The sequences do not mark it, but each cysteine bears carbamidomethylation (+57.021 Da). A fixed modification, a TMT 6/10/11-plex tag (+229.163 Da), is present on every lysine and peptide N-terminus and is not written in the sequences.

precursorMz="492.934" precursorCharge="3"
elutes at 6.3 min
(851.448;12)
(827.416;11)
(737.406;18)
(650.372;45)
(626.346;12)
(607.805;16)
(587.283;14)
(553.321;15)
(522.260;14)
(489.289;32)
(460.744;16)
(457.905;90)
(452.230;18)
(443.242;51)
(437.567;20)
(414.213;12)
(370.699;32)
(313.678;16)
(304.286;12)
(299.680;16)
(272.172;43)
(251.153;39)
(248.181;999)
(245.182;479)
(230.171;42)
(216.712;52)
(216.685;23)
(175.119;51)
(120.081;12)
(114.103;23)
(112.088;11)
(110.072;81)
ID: SATHNSPAAVHR
Probability: 90%
Elemental formula: C59[13C]4H102N21[15N]O19
Monoisotopic mass: 1475.7796 Da
Explained intensity: 17%
Bonds covered: 6 of 11
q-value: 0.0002
Protein: Protein cordon-bleu (Cobl, D3ZUI5)
Protein's organism: Rattus norvegicus
Order taken from the database: S1-T3, A8-H11
Annotation: 110.072 [imm. H], 112.088 [imm. R-NH3], 175.119 [y1], 230.171 [whole tag], 313.678 [b4 2+], 370.699 [b5 2+], 414.213 [b6 2+], 489.289 [b3], 553.321 [y5], 626.346 [b4], 650.372 [y6], 737.406 [y7], 827.416 [b6], 851.448 [y8]

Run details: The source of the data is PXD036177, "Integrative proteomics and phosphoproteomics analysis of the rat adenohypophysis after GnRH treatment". Biological source: Rattus norvegicus. The sample: material: adenohypophysis; multiplexed conditions: negative control and GnRH (gonadorelin) treated. The protein sample was treated with trypsin for digestion. Instrument used: Q Exactive HF. Fragmentation used: HCD.